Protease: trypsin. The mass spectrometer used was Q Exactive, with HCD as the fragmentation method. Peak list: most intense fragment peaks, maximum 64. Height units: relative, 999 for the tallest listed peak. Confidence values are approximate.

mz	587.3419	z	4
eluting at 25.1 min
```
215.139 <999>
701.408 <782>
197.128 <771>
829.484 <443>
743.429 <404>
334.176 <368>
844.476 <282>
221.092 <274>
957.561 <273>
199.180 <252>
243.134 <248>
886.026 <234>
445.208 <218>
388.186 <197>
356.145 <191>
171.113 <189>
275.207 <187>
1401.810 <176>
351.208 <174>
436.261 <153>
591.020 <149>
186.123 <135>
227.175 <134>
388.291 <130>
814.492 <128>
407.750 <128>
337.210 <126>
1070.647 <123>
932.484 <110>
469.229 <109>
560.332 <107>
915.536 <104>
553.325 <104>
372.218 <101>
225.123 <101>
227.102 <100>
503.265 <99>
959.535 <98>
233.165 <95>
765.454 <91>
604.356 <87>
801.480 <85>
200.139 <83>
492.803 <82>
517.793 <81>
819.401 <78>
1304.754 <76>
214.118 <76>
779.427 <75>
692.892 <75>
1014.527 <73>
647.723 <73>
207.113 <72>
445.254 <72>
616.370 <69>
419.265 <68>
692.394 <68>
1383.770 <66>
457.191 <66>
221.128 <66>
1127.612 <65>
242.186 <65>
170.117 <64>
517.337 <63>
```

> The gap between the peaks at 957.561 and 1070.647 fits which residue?
The step is 113.086; leucine or isoleucine (L/I) has residue mass 113.084 and matches it.

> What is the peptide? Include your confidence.
EIYGIIGAKPPHLLTPEEIKK (confidence 99%)

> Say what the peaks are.
275.207 y2 +KK, 388.291 y3 +I, 517.337 y4 +E, 743.429 y6 +PE, 372.218 y6++, 844.476 y7 +T, 957.561 y8 +L, 1070.647 y9 +L, 604.356 y10++ +H, 1304.754 y11 +P, 1401.810 y12 +P, 701.408 y12++, 765.454 y13++ +K, 829.484 y15++ +GA, 553.325 y15+++, 886.026 y16++ +I, 591.020 y16+++, 647.723 y18+++ +GI, 243.134 b2 +EI, 692.892 y12-NH3++, 225.123 b2-H2O, 388.186 b3-H2O, 445.208 b4-H2O, 215.139 a2, 171.113 internal-GI, 199.180 internal-II-CO, 200.139 internal-AK, 221.092 internal-YG, 227.102 internal-PE, 227.175 internal-II, 242.186 internal-IK, 334.176 internal-IYG, 356.145 internal-PEE, 445.254 internal-PPHL, 457.191 internal-TPEE, 469.229 internal-PEEI